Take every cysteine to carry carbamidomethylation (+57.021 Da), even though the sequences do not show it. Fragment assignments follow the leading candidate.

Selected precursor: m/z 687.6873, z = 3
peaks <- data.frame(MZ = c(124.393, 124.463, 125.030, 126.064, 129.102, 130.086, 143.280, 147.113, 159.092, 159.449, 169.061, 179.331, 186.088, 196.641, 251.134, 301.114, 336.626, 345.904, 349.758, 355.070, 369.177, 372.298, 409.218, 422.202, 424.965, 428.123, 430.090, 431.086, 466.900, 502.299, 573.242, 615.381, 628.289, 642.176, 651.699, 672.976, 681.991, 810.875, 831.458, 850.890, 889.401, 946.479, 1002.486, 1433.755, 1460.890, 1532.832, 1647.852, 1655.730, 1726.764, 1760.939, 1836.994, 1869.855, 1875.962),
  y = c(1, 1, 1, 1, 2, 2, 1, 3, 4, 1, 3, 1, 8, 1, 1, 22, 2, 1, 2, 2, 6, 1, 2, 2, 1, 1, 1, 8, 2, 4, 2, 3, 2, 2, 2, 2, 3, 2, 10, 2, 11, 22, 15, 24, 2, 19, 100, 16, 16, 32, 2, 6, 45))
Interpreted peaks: none
Best match: no confident match

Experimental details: The digestion used trypsin. What were the spectra measured on? Orbitrap Fusion Lumos. Peaks come from MaxQuant's processed lists, in which most multiply charged fragments are given as 1+.